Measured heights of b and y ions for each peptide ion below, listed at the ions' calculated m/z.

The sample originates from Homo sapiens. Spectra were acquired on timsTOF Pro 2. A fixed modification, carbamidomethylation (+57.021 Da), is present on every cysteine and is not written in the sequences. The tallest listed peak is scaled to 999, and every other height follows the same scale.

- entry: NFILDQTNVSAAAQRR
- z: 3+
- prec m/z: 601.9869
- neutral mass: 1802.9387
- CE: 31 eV
#M/Z  INTENSITY  Annotation
262.1186  178  b2
375.2027  221  b3
429.7488  154  y8^2
486.7703  280  y9^2
530.3157  53  y4
537.2941  205  y10^2
601.3234  350  y11^2
601.3528  25  y5
603.3137  139  b5
658.8369  999  y12^2
672.3900  68  y6
715.3790  768  y13^2
759.4220  192  y7
771.9210  567  y14^2
972.5333  131  y9
1274.6376  139  b12

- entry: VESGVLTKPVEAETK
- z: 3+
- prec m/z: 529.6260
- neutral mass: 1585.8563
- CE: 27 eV
#M/Z  INTENSITY  Annotation
229.1183  222  b2
248.1605  189  y2
373.1718  315  b4
377.2031  186  y3
387.2056  289  y7^2
448.2402  129  y4
451.2531  385  y8^2
472.2402  315  b5
558.3190  179  y10^2
577.2828  173  y5
585.3243  292  b6
607.8531  295  y11^2
636.3639  285  y12^2
676.3512  159  y6
679.8799  999  y13^2
744.4012  518  y14^2
773.4039  750  y7
814.4669  252  b8
901.4989  352  y8
911.5197  252  b9
1002.5466  269  y9
1115.6306  169  y10
1271.7206  163  y12

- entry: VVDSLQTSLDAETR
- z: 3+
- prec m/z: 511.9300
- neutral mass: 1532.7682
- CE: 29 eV
#M/Z  INTENSITY  Annotation
314.1711  527  b3
401.2031  545  b4
405.2092  445  y3
476.2463  309  y4
514.2871  599  b5
591.2733  999  y5
642.3457  200  b6
704.3574  690  y6
791.3893  354  y7
830.4254  463  b8
892.4371  472  y8

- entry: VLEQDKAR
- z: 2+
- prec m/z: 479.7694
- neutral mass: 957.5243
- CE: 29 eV
#M/Z  INTENSITY  Annotation
374.2510  264  y3
489.2780  570  y4
617.3365  706  y5
746.3792  999  y6
859.4632  259  y7